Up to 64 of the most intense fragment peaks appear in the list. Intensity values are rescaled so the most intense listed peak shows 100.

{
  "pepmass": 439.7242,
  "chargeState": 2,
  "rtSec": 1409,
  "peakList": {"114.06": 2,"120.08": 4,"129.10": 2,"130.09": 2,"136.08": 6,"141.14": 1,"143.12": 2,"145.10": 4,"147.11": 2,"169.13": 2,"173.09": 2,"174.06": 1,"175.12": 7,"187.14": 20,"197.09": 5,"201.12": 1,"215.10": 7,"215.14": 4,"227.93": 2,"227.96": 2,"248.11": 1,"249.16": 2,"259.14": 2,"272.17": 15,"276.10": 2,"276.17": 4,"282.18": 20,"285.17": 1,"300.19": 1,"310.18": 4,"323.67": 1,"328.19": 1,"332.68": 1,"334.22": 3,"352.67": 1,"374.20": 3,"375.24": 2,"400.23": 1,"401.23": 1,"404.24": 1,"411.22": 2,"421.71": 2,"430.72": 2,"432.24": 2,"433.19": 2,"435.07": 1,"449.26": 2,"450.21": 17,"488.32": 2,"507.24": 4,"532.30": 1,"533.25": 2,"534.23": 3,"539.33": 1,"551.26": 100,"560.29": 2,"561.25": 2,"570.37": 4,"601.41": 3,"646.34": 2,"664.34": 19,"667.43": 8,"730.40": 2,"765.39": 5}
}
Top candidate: DVLTQM(ox)R (confidence 95%)
Modifications: oxidation on M6 | Calculated monoisotopic mass: 877.4328 Da | Explained intensity: 61% | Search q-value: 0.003 | Peptide ends: one end was not made by the enzyme | Residues whose order the peaks leave open: D1-V2, Q5-M6
Peaks accounted for:
175.12  y1
187.14  internal-LT-CO
197.09  b2-H2O
215.10  b2
215.14  internal-LT
248.11  internal-QM(ox)-CO
276.10  internal-QM(ox)
300.19  a3
310.18  b3-H2O
323.67  y5-H2O^2+
328.19  b3
332.68  y5^2+
411.22  b4-H2O
430.72  precursor-H2O^2+
433.19  y3-NH3
450.21  y3
533.25  y4-H2O
534.23  y4-NH3
551.26  y4
646.34  y5-H2O
664.34  y5

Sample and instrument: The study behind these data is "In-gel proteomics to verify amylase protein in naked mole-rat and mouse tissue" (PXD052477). The study's record names Mus musculus and Heterocephalus glaber. Sample conditions: extract: in-gel tryptic digest. The proteins were cleaved with trypsin. Acquisition details: instrument Orbitrap Exploris 480, fragmentation HCD.